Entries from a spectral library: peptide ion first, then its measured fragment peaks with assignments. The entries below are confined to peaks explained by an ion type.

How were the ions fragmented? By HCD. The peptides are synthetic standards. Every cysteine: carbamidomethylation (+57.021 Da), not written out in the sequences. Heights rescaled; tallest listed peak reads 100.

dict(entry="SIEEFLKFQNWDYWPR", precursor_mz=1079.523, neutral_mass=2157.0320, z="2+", ms2=[
    (120.081,11,"imm. F"),
    (159.091,5,"imm. W"),
    (173.129,47,"a2"),
    (175.119,10,"y1"),
    (201.123,29,"b2"),
    (241.081,8,"internal-EE-H2O"),
    (242.186,8,"internal-LK"),
    (249.123,4,"internal-EF-CO"),
    (255.145,14,"y2-NH3"),
    (259.092,32,"internal-EE"),
    (272.172,40,"y2"),
    (277.119,8,"internal-EF"),
    (312.155,4,"b3-H2O"),
    (330.166,30,"b3"),
    (388.152,9,"internal-EEF-H2O"),
    (389.253,4,"internal-FLK"),
    (406.161,22,"internal-EEF"),
    (431.214,5,"a4"),
    (441.202,12,"b4-H2O"),
    (458.253,15,"y3"),
    (459.209,52,"b4"),
    (578.284,14,"a5"),
    (588.265,12,"b5-H2O"),
    (606.279,20,"b5"),
    (621.315,72,"y4"),
    (701.348,5,"b6-H2O"),
    (719.355,6,"b6"),
    (720.344,18,"y10++"),
    (736.342,16,"y5"),
    (776.889,5,"y11++"),
    (850.916,4,"b13++"),
    (922.422,15,"y6"),
    (976.506,4,"b8-H2O"),
    (979.468,6,"y14++"),
    (994.529,7,"b8"),
    (1036.460,30,"y7"),
    (1070.523,5,"prec-H2O++"),
    (1071.011,7,"prec-NH3++"),
    (1146.507,5,"y8-H2O"),
    (1147.491,13,"y8-NH3"),
    (1164.519,39,"y8"),
    (1311.593,100,"y9"),
    (1439.686,60,"y10"),
    (1535.748,5,"y11-NH3"),
    (1552.766,30,"y11"),
    (1699.854,11,"y12"),
    (1828.892,4,"y13"),
    (1957.913,4,"y14")
])
Est. probability: 0.99